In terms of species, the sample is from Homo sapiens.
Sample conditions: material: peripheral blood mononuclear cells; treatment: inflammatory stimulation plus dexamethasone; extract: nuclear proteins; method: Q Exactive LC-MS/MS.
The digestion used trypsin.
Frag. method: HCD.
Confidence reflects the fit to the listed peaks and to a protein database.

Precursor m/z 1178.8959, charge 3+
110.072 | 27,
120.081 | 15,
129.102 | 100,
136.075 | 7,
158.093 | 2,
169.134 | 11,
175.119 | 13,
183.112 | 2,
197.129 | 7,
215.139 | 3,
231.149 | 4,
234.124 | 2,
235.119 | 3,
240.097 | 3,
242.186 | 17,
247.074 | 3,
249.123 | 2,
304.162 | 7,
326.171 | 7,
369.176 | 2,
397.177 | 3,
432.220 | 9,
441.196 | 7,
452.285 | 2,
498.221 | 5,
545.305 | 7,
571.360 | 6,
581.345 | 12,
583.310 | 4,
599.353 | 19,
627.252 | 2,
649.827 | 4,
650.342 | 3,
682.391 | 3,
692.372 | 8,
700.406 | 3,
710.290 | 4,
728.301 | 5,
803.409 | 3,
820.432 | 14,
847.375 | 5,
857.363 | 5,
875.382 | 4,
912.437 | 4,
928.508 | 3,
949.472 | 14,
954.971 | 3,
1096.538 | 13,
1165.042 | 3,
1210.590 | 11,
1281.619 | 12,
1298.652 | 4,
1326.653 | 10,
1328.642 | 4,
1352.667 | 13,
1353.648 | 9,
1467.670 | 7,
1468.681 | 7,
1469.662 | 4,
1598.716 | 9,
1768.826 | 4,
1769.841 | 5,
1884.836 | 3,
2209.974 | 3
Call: [Gln->pyro-Glu]-QVLKFTLDC[Carbamidomethyl]THPVEDGIMDAANFEQFLQER
Est. probability: 0.99
Modifications: cyclisation to pyroglutamate on the N-terminus and carbamidomethylation on C9; Monoisotopic mass: 3533.6595 Da; Precursor error: +1.8 ppm; Order not fixed by the main ion series: Q1-K4, L7-D8, C9-H11, P12-D15
Ion assignments: 110.07 imm H, 120.08 imm F, 158.09 y1-NH3, 169.13 int. PV-CO, 175.12 y1, 183.11 a2, 197.13 int. PV, 215.14 int. TL, 235.12 int. HP, 242.19 int. LK, 247.07 int. MD, 249.12 int. FT, 304.16 y2, 326.17 int. PVE, 432.22 y3, 441.20 int. PVED, 452.29 b4, 498.22 int. PVEDG, 545.31 y4, 571.36 a5, 581.35 b5-H2O, 599.35 b5, 682.39 b6-H2O, 692.37 y5, 700.41 b6, 803.41 y6-NH3, 820.43 y6, 912.44 b16²⁺, 928.51 b8, 949.47 y7, 1096.54 y8, 1165.04 y20-NH3²⁺, 1210.59 y9, 1281.62 y10, 1298.65 a11, 1326.65 b11, 1352.67 y11, 1467.67 y12, 1468.68 y25²⁺, 1598.72 y13, 1768.83 y15, 1769.84 y15 iso1